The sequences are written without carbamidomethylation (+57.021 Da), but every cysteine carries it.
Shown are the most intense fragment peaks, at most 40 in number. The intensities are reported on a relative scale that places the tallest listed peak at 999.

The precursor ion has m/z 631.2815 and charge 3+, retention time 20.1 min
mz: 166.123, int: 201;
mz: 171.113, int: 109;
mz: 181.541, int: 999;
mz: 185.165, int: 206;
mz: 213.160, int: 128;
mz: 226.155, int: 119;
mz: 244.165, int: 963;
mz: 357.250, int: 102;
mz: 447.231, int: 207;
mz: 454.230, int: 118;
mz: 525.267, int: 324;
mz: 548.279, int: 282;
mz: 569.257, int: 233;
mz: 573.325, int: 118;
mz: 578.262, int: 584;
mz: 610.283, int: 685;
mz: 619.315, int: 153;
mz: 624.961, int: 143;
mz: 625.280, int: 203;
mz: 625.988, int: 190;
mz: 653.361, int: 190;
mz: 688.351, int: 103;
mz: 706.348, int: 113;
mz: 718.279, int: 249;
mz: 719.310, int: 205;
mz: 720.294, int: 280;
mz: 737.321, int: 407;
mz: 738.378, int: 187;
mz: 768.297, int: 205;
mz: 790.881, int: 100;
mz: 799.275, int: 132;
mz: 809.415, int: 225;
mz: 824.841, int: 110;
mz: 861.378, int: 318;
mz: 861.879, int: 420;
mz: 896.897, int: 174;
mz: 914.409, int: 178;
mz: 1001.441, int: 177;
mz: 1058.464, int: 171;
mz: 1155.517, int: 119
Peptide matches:
- [Gln->pyro-Glu]-QHLENDPGSNEDTDIPK (confidence 90%)
Chemical formula: C78H118N22O33; Calculated monoisotopic mass: 1890.8232 Da; Precursor error: -0.3 ppm; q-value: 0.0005; Protein's organism: Homo sapiens; Precursor neutral mass: 1890.823 Da; Residues the ladder does not order: Q1-D6, P7-E11, T13-D14, P16-K17
Assigned peaks: y2-H2O (226.155); y2 (244.165); y3 (357.250); y5 (573.325); y11-NH3^2 (578.262); parent-H2O^3 (625.280); y6 (688.351); b6 (720.294); b14^2 (768.297); b15^2 (824.841); y8-NH3 (914.409); y9-NH3 (1001.441); y10-NH3 (1058.464); y11-NH3 (1155.517)

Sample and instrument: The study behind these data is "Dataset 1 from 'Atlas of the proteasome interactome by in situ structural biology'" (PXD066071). Organism(s): Homo sapiens. Cells crosslinked with SDA and UV, streptavidin pull-down, TEV elution, digestion; peptides fractionated by size exclusion (Superdex 30) then SCX; Orbitrap Eclipse, BoxCar acquisition, optional FAIMS. The peptides come from proteins digested with trypsin. Mass spectrometer: Orbitrap Eclipse.